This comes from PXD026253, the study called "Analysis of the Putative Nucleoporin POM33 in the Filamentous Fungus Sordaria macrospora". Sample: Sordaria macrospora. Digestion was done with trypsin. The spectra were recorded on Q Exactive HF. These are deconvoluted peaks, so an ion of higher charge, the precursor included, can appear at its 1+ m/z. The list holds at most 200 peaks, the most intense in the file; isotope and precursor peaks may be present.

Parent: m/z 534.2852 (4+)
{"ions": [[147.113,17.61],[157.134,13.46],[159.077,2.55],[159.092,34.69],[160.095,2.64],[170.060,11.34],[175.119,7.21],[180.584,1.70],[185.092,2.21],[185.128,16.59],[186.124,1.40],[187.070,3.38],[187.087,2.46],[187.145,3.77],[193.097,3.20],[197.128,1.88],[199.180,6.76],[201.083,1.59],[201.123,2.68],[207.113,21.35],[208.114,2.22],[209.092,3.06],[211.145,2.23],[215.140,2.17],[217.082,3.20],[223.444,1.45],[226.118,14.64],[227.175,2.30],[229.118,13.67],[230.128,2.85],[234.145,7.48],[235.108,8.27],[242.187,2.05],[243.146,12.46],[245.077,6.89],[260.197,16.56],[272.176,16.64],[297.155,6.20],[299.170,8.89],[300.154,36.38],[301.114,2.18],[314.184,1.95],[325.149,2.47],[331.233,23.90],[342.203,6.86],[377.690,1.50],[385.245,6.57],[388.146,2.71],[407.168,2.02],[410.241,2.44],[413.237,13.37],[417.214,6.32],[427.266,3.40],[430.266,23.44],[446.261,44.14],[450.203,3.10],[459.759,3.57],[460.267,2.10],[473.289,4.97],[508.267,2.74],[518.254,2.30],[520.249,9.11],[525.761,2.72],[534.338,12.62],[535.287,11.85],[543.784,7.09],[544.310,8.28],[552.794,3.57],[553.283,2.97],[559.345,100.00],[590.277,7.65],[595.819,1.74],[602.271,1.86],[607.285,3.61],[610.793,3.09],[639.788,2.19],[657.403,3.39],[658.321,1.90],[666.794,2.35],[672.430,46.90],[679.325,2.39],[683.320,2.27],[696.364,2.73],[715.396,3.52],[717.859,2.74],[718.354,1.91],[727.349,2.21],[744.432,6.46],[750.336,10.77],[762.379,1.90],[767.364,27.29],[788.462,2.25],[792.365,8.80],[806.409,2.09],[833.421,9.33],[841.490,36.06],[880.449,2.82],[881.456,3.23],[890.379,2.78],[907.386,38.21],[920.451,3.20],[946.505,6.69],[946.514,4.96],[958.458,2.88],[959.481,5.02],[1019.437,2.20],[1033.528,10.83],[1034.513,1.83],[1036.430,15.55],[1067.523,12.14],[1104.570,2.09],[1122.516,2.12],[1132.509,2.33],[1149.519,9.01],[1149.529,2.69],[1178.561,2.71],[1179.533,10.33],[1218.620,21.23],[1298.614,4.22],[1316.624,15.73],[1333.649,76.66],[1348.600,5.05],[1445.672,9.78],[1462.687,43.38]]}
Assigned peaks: y1 +K at 147.11 | y2 +L at 260.20 | y3 +A at 331.23 | y4 +D at 446.26 | y5 +L at 559.35 | y6 +I at 672.43 | b2 +LA at 185.13 | b3 +N at 299.17 | b4 +K at 427.27 | b7 +PGD at 696.36 | b8 +H at 833.42 | b8^2 at 417.21 | b9 +L at 946.51 | b11 +SA at 1104.57 | b11^2 at 552.79 | b12 +N at 1218.62 | b13 +D at 1333.65 | b14 +E at 1462.69 | y2-H2O at 242.19 | b4-NH3 at 410.24 | b10-H2O^2 at 508.27 | b11-H2O^2 at 543.78 | b13-NH3 at 1316.62 | b13-H2O^2 at 658.32 | b14-NH3 at 1445.67 | a2 at 157.13 | internal SA at 159.08 | internal DA at 187.07 | internal IL-CO at 199.18 | internal LS at 201.12 | internal DE-CO at 217.08 | internal IL at 227.18 | internal LD at 229.12 | internal NK at 243.15 | internal DE at 245.08 | internal LDA at 300.15 | internal AND at 301.11 | internal ANK at 314.18 | internal ILD at 342.20 | internal SAND at 388.15 | internal PGDH at 407.17 | internal ILDA at 413.24 | internal PGDHL at 520.25 | internal PGDHLS at 607.29
Sequence: LANKPGDHLSANDEILDALK
Probability: 99%
Modified residues: none | Theoretical neutral mass: 2133.1066 Da | Precursor error: +2.4 ppm | Intensity explained: 55% | Cleavages seen: 15 of 19 | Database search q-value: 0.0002 | Protein match: Transport protein USO1 (SMACR_09359, A0A8S8ZFR5) | Location: 1101-1120 | Taxon: Sordaria macrospora | Neutral mass: 2133.112 Da